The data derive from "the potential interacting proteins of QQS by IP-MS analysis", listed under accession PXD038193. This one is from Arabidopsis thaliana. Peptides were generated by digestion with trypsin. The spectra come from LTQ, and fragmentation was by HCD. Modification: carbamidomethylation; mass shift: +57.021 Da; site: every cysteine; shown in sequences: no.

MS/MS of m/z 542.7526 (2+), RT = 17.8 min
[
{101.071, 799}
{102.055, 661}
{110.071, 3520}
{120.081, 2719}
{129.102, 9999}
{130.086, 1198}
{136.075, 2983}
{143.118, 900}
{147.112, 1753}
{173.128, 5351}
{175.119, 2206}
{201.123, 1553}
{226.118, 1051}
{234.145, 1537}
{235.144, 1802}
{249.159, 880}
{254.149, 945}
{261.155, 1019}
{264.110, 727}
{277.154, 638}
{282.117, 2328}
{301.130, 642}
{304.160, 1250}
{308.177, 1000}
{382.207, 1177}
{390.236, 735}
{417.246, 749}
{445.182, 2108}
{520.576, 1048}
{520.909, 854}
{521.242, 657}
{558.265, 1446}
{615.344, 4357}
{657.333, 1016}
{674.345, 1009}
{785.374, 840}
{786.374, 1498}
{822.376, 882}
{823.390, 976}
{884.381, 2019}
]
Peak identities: 147.112 y1, 884.381 y7, 201.123 b2, 129.102 y1-H2O, 130.086 y1-NH3, 254.149 b3-H2O, 173.128 a2, 102.055 Imm-E, 120.081 Imm-F
First choice: SIAEECFTK (85%)
Mods: only the fixed ones; Elemental formula: C46H73N11O17S; Bonds covered: 2 of 8; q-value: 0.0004; Residues whose order the peaks leave open: S1-I2, A3-T8
Another precursor seems to contribute: SGHYIVEVKPQGVSK/3 at m/z 543.30, with 234.145 y2, 282.117 b3, 390.236 y4, 445.182 b4, 558.265 b5, 615.344 y6, 657.333 b6, 786.374 b7